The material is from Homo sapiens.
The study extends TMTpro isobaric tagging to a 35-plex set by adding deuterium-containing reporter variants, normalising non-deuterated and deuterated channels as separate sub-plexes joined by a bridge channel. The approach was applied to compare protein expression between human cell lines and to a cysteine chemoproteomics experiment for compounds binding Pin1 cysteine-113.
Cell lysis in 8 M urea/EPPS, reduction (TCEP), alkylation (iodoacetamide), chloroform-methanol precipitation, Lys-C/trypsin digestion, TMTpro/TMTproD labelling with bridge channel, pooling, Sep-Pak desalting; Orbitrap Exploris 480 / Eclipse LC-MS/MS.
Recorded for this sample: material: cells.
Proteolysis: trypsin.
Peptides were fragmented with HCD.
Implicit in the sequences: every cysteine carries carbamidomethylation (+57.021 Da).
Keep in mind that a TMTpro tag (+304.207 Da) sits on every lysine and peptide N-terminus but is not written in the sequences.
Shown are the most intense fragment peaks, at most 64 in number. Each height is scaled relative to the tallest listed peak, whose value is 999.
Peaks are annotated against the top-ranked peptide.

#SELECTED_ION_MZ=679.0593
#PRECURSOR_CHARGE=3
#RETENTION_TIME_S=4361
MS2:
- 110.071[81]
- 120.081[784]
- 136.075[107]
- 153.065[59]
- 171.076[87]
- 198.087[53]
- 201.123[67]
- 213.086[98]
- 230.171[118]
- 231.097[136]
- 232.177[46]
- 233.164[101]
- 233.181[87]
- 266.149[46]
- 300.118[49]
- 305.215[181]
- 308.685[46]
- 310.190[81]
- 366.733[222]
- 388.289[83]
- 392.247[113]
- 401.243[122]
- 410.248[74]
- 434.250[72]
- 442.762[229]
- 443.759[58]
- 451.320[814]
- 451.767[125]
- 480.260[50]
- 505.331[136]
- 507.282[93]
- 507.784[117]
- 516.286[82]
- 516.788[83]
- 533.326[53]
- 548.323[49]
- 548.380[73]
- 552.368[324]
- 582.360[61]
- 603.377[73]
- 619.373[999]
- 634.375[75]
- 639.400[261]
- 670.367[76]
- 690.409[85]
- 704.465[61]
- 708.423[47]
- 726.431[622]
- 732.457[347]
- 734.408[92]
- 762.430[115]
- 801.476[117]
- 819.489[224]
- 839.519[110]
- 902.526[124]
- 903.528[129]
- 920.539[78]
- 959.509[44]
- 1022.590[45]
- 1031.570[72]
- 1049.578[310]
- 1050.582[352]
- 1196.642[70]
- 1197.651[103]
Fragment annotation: 451.320 is y1 +K | 552.368 is y2 +T | 639.400 is y3 +S | 726.431 is y4 +S | 839.519 is y5 +I | 392.247 is b1 +S | 505.331 is b2 +L | 619.373 is b3 +N | 732.457 is b4 +L | 819.489 is b5 +S | 920.539 is b6 +T | 1049.578 is b7 +E | 1196.642 is b8 +F | 708.423 is y4-H2O | 801.476 is b5-H2O | 902.526 is b6-H2O | 1031.570 is b7-H2O | 704.465 is a4 | 201.123 is internal-LS | 213.086 is internal-TE-H2O | 231.097 is internal-TE | 120.081 is immonium F | 305.215 is whole tag | 903.528 is b6-H2O isotope | 1050.582 is b7 isotope | 1197.651 is b8 isotope
Proposed peptides:
* SLNLSTEFISSTK [99%]
Modifications: only the fixed ones
Theoretical neutral mass: 2034.1494 Da
Precursor mass error: +3.3 ppm
Cleavages seen: 12 of 12
From protein: Serpin B5 (SERPINB5, P36952)
Residues: 97-109
Taxon: Homo sapiens
Observed mass: 2034.156 Da